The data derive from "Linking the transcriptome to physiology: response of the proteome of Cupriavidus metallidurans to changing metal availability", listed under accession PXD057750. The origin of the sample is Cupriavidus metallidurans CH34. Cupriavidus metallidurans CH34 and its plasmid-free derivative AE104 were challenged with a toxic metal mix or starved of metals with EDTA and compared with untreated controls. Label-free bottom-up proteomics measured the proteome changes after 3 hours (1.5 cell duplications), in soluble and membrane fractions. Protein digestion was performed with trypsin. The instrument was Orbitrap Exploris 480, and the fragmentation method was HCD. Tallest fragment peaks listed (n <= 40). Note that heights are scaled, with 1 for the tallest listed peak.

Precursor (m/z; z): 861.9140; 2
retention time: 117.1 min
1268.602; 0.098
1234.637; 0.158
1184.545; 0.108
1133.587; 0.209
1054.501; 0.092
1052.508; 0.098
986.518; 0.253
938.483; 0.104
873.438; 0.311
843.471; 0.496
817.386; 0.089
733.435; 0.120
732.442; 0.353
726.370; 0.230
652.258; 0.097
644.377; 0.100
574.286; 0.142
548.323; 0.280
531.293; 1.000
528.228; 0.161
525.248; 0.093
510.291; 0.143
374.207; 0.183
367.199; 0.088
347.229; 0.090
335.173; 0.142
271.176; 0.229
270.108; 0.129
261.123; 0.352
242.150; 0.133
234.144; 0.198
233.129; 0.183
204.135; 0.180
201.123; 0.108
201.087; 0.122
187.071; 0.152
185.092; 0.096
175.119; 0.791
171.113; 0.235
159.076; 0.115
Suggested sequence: ADGSGTTFIFTN[+0.9840]YLSK
Probability: 98%
Theoretical neutral mass: 1721.8148 Da
Precursor error: -0.8 ppm
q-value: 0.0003
Neutral mass: 1721.813 Da
Stretches of unproven order: A1-D2, G3-T6, T11-N12, S15-K16
Explained peaks: {"234.144": "y2 +SK", "347.229": "y3 +L", "510.291": "y4 +Y", "726.370": "y6 +TN[+0.9840]", "873.438": "y7 +F", "986.518": "y8 +I", "1133.587": "y9 +F", "1234.637": "y10 +T", "187.071": "b2 +AD", "817.386": "y15-H2O^2", "159.076": "a2"}